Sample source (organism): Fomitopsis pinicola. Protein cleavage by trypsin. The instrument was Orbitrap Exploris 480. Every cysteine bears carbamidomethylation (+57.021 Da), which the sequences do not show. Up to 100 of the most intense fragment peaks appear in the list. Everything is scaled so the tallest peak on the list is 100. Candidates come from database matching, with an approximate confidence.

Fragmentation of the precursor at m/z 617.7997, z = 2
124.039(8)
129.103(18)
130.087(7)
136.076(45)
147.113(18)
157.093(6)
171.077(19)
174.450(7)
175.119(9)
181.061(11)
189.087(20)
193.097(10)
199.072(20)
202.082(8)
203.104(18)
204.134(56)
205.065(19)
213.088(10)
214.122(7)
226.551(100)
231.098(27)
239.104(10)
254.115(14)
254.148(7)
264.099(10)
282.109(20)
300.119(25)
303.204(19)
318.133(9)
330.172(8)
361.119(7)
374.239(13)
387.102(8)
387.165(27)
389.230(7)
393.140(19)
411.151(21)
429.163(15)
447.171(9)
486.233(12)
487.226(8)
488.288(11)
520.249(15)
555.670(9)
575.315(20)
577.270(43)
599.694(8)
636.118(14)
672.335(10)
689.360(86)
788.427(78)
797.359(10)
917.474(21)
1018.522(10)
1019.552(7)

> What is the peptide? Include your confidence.
* ESTEVNSNAVGK: near certain, 99%

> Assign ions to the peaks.
y1-H2O+ = 129.103, y1-NH3+ = 130.087, y1+ = 147.113, a2+ = 189.087, b2-H2O+ = 199.072, internal NS = 202.082, internal TE-CO = 203.104, y2+ = 204.134, internal TE-H2O = 213.088, internal TE = 231.098, b3-H2O+ = 300.119, y3+ = 303.204, b3+ = 318.133, y4+ = 374.239, internal NSNA = 387.165, b4-H2O+ = 429.163, b4+ = 447.171, y5+ = 488.288, y6+ = 575.315, y7-NH3+ = 672.335, y7+ = 689.360, y8+ = 788.427, y9+ = 917.474, y10+ = 1018.522

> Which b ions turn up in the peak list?
b3 and b4.